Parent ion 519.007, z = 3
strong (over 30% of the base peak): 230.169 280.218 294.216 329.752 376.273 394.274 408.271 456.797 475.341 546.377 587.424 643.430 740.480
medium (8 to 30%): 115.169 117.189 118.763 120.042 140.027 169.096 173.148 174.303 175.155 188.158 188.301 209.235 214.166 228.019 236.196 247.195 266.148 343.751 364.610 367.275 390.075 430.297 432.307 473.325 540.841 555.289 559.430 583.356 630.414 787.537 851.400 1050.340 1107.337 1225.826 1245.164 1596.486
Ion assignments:
  376.27 y(1) +K(+229.16)
  475.34 y(2) +V
  546.38 y(3) +A
  643.43 y(4) +P
  740.48 y(5) +P
  587.42 b(1) +(+229.16)-K(+229.16)
  294.22 b(1)²⁺
  343.75 b(2)²⁺ +V
  408.27 b(3)²⁺ +E
  456.80 b(4)²⁺ +P
  540.84 b(6)²⁺ +PA
  559.43 a(1)
  787.54 a(3)
  169.10 int(PA)
  266.15 int(PPA)
  230.17 intact tag
Proposed peptide: (+229.16)-K(+229.16)VEPPAVK(+229.16) [high, 99%]
Mods: a TMT 6/10/11-plex tag on the N-terminus, a TMT 6/10/11-plex tag on K1 and a TMT 6/10/11-plex tag on K8; Backbone bonds with an ion: 7 of 7; Residues whose order the peaks leave open: none

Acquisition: Digestion enzyme: trypsin. Dissociation method: HCD.